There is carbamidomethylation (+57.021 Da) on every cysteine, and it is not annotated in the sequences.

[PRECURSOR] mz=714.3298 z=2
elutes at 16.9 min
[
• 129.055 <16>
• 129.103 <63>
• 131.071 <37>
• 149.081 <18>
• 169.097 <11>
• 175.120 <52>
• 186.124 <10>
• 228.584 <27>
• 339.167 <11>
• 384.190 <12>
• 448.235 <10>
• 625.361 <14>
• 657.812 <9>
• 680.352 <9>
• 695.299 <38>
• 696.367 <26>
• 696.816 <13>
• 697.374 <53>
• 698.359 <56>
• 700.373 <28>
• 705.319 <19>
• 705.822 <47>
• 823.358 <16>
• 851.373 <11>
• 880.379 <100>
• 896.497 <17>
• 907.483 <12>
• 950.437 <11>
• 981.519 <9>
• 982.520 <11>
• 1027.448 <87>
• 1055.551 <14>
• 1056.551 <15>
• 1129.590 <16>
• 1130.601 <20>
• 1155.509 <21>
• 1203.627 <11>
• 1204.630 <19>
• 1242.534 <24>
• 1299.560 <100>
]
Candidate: KGSQFGQSCCLR
Confidence in the match: 99%
Modified residues: only the fixed ones | Monoisotopic mass: 1426.6446 Da | Precursor mass error: +0.3 ppm | Bond coverage: 9 of 11 | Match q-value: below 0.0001 | Source protein: Bifunctional glutamate/proline--tRNA ligase (EPRS1, P07814) | Location: 328-339 | Protein's organism: Homo sapiens | Observed mass: 1426.645 Da | Order taken from the database: S8-C9, C10-L11
Annotated peaks:
- y(11), 1299.560
- y(7), 880.379
- y(8), 1027.448
- y(1), 175.120
- p-NH3^2, 705.822
- y(5), 695.299
- y(10), 1242.534
- y(9), 1155.509
- y(6), 823.358
- b(4)-NH3, 384.190
- b(2)-NH3, 169.097
- y(3), 448.235
- b(2), 186.124

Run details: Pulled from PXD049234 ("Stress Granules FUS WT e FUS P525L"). The sample material stems from Homo sapiens. Conditions of this sample: material: stress granule immunoprecipitate; genotype: FUS wild type; treatment: anti-GFP pull-down (GFP-G3BP1); stress: sodium arsenite 0.5 mM. The proteins had been digested by trypsin. The instrument in this experiment was Orbitrap Exploris 480; ions were fragmented by HCD.